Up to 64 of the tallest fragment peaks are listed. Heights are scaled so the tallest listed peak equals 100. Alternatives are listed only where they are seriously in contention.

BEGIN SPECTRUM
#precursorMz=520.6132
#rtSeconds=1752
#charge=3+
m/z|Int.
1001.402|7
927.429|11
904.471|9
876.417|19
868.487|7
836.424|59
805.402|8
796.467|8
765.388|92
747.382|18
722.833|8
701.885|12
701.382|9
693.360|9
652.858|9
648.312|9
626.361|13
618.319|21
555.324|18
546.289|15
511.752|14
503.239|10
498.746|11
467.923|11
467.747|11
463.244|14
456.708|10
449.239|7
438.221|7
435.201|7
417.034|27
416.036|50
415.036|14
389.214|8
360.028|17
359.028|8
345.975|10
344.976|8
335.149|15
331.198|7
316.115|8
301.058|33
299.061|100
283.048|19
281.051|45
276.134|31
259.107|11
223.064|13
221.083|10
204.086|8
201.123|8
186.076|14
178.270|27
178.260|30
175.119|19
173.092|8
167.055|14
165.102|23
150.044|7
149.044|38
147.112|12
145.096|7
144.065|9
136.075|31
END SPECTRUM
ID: GTPSSLLVSTAPHHR - 0.90
Modifications: none | Chemical formula: C67H110N22O21 | Bond coverage: 7 of 14 | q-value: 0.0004 | Source protein: SET binding factor 1 (SBF1, A0A2I3MBX1)
Peak assignments: 175.12 (y(1)), 449.24 (y(3)), 467.92 (y(13)^3), 546.29 (y(4)), 652.86 (y(12)^2), 693.36 (b(14)^2), 701.38 (y(13)^2), 701.89 (y(13)^2 isotope), 805.40 (y(7)), 904.47 (y(8))

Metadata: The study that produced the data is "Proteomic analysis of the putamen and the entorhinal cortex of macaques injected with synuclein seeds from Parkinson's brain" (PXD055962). Experimental condition: organism: Papio (baboon). Enzymatic digestion was performed using trypsin. The peptide ions were fragmented by HCD; the mass spectrometer was Orbitrap Fusion Lumos.